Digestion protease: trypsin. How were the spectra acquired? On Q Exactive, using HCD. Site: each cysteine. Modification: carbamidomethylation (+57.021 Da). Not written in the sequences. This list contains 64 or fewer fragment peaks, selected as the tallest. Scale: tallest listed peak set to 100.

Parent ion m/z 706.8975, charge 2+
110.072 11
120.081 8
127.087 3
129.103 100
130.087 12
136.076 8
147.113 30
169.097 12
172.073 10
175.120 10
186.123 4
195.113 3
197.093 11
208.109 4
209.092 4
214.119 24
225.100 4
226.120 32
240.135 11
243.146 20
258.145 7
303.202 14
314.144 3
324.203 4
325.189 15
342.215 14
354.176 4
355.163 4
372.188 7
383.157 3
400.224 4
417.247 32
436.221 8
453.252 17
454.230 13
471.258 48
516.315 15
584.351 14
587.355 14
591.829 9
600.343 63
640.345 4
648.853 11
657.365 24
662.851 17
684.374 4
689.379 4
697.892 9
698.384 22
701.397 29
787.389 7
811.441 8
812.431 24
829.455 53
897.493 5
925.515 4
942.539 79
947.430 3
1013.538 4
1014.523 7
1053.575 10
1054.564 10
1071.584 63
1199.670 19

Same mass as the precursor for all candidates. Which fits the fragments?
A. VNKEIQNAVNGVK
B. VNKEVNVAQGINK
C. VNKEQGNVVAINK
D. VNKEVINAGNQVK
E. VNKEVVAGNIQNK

A fits best.

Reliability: almost certain
Peak annotations: 129.103 is y1-H2O | 130.087 is y1-NH3 | 147.113 is y1 | 172.073 is int NG | 186.123 is a2 | 197.093 is b2-NH3 | 214.119 is b2 | 240.135 is int KE-H2O | 243.146 is int NK | 258.145 is int KE | 303.202 is y3 | 314.144 is int QNA | 324.203 is b3-H2O | 325.189 is b3-NH3 | 342.215 is b3 | 354.176 is int NKE-H2O | 372.188 is int NKE | 400.224 is y4-NH3 | 417.247 is y4 | 453.252 is b4-H2O | 454.230 is b4-NH3 | 471.258 is b4 | 516.315 is y5 | 587.355 is y6 | 591.829 is y11-NH3++ | 600.343 is y11++ | 648.853 is y12-NH3++ | 657.365 is y12++ | 684.374 is y7-NH3 | 697.892 is p-H2O++ | 698.384 is p-NH3++ | 701.397 is y7 | 812.431 is y8-NH3 | 829.455 is y8 | 925.515 is y9-NH3 | 942.539 is y9 | 1053.575 is y10-H2O | 1054.564 is y10-NH3 | 1071.584 is y10 | 1199.670 is y11